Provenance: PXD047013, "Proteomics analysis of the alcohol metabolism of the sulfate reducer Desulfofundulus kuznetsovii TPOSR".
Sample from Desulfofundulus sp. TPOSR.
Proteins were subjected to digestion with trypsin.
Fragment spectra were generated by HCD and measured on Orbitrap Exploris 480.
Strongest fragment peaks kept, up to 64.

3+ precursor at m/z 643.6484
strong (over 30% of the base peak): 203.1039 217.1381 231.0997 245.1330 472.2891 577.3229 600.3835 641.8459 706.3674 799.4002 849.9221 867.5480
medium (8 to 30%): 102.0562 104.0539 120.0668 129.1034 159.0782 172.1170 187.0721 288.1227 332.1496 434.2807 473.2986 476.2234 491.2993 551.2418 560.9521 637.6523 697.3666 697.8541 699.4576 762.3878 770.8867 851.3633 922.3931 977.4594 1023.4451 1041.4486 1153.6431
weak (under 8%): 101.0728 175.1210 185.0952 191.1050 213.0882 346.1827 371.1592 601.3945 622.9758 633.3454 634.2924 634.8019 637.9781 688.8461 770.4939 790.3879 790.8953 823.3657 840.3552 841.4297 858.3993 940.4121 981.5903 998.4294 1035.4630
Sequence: TETGEEEGDNPAVKPVTR, very strong, 99%
Molecular formula: C79H129N23O33; Theoretical neutral mass: 1927.9123 Da; Precursor error: +5.7 ppm; Explained intensity: 61%; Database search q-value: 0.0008; Source protein: DNA-directed RNA polymerase subunit omega (rpoZ, A0A1M6BQE5); Position in protein: 31-48; Precursor neutral mass: 1927.923 Da; Peptide ends: one end was not made by the enzyme; Residues whose order the peaks leave open: T1-E2, G8-D9, P15-T17
Peak assignments: 175.1210 is y1 | 472.2891 is y4 | 600.3835 is y5 | 699.4576 is y6 | 770.4939 is y7 | 867.5480 is y8 | 434.2807 is y8²⁺ | 981.5903 is y9 | 491.2993 is y9²⁺ | 1153.6431 is y11 | 577.3229 is y11²⁺ | 641.8459 is y12²⁺ | 706.3674 is y13²⁺ | 770.8867 is y14²⁺ | 799.4002 is y15²⁺ | 849.9221 is y16²⁺ | 231.0997 is b2 | 332.1496 is b3 | 697.3666 is y13-H2O²⁺ | 697.8541 is y13-NH3²⁺ | 790.3879 is y15-H2O²⁺ | 790.8953 is y15-NH3²⁺ | 213.0882 is b2-H2O | 371.1592 is b4-H2O | 203.1039 is a2 | 637.6523 is parent-H2O³⁺ | 637.9781 is parent-NH3³⁺ | 159.0782 is internal-TG | 187.0721 is internal-GE | 288.1227 is internal-ETG | 102.0562 is immonium E